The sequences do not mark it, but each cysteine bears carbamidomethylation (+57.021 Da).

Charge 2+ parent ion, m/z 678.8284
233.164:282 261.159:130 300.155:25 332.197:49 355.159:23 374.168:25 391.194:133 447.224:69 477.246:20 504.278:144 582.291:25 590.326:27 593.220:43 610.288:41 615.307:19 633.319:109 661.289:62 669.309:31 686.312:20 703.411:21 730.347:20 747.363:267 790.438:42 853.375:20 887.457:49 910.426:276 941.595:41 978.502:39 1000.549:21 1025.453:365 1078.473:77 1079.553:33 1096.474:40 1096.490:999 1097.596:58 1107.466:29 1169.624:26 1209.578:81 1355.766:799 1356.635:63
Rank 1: FIADYNEISER
ID confidence: very strong, 99%
Not ruled out: none
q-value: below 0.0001
Protein: TonB-dependent receptor (CCNA_01042, A0A0H3C705)
Observed mass: 1355.642 Da
Order taken from the database: S9-R11
Marked peaks: 233.164 -> a2, 261.159 -> b2, 300.155 -> IAD internal, 332.197 -> b3, 374.168 -> y3-NH3, 391.194 -> y3, 447.224 -> b4, 504.278 -> y4, 582.291 -> a5, 610.288 -> b5, 615.307 -> y5-H2O, 633.319 -> y5, 747.363 -> y6, 853.375 -> b7, 910.426 -> y7, 1025.453 -> y8, 1078.473 -> y9-H2O, 1096.490 -> y9, 1209.578 -> y10, 1356.635 -> precursor
Likely co-fragmented peptide: M[Oxidation]ETGMSLLNSTR, charge 2, m/z 678.32; its peaks: 477.246 -> y4, 590.326 -> y5, 703.411 -> y6, 790.438 -> y7, 978.502 -> y9, 1079.553 -> y10

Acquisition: The sample was sourced from Caulobacter vibrioides NA1000. Conditions of this sample: strain: NA1000; material: whole cells. Cleaved with trypsin. Spectra from timsTOF Pro.